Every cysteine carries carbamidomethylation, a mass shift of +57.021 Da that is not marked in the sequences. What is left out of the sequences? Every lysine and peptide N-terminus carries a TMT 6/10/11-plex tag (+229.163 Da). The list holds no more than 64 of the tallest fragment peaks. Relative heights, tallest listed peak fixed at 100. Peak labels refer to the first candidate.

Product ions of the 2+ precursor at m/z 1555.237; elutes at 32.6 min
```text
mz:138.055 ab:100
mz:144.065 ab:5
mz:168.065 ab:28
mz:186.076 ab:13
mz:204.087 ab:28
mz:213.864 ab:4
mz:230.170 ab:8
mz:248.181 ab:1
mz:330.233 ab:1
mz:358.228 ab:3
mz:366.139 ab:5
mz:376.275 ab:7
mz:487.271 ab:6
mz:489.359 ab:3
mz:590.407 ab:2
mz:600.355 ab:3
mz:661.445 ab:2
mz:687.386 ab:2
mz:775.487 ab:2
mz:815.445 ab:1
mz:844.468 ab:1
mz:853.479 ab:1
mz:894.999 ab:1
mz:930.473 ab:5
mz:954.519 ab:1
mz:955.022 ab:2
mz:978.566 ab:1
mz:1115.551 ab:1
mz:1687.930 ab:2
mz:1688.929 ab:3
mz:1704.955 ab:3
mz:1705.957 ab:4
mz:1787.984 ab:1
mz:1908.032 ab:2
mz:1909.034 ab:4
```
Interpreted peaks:
376.275 → y1
489.359 → y2
590.407 → y3
661.445 → y4
775.487 → y5
358.228 → b1
487.271 → b2
600.355 → b3
687.386 → b4
815.445 → b5
930.473 → b6
1115.551 → b8
330.233 → a1
138.055 → HexNAc fragment oxonium
144.065 → HexNAc fragment oxonium
168.065 → HexNAc-2H2O oxonium
186.076 → HexNAc-H2O oxonium
204.087 → HexNAc oxonium
366.139 → HexHexNAc oxonium
954.519 → Y1(2+)
1704.955 → Y0
1908.032 → Y1
230.170 → whole tag
955.022 → Y1(2+) iso1
1705.957 → Y0 iso1
1909.034 → Y1 iso1
Candidate: QELSQDNATLK with an N-glycan of about 1404 Da, composition not settled, taking the precursor as the M+1 isotope peak (90%)

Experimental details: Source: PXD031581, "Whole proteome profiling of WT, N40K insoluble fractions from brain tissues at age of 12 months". Source species: Mus musculus. Sample details: run type: fraction series; material: hippocampus; time: 12 months of age; extract: RIPA-insoluble fraction (8 M urea, 2% SDS); tmt mix: wild type and N40K transgenic; fraction: 29. The sample was digested using trypsin. Which instrument and fragmentation? Q Exactive HF and HCD.